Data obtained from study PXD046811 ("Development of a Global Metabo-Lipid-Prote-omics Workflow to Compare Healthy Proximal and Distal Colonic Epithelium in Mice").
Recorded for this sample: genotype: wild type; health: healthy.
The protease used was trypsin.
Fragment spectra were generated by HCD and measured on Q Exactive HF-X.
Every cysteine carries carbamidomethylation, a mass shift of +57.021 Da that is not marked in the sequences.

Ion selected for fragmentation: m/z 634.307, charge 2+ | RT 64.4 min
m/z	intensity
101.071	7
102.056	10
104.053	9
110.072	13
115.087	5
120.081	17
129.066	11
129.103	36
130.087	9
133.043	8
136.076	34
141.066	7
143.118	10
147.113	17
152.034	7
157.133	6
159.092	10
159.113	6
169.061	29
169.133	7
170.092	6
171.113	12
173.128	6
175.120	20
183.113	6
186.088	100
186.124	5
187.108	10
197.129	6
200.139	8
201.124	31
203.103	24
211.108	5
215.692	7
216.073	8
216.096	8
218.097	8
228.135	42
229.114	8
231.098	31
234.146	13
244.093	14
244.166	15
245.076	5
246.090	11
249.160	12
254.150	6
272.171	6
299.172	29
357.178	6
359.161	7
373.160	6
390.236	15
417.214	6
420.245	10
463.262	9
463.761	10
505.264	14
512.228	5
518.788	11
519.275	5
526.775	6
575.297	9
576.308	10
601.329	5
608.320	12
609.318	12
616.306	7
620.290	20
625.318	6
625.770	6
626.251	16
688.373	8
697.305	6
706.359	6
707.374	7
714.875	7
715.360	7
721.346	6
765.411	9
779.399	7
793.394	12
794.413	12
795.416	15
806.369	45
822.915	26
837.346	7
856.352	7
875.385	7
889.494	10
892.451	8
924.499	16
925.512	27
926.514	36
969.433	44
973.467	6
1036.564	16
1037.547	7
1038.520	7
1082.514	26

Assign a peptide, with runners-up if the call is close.
GQLYWDDGVSK, probable

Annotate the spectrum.
186.088 -> b2 | 806.369 -> y7 | 969.433 -> y8 | 129.103 -> y1-H2O | 136.076 -> imm(Y) | 299.172 -> b3 | 169.061 -> b2-NH3 | 1082.514 -> y9 | 620.290 -> y6 | 147.113 -> y1 | 390.236 -> y4 | 505.264 -> y5 | 234.146 -> y2 | 159.092 -> imm(W) | 130.087 -> y1-NH3 | 101.071 -> imm(Q)

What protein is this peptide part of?
Sucrase-isomaltase, intestinal (Mgam2-ps, A0A571BDS5), residues 803 to 813.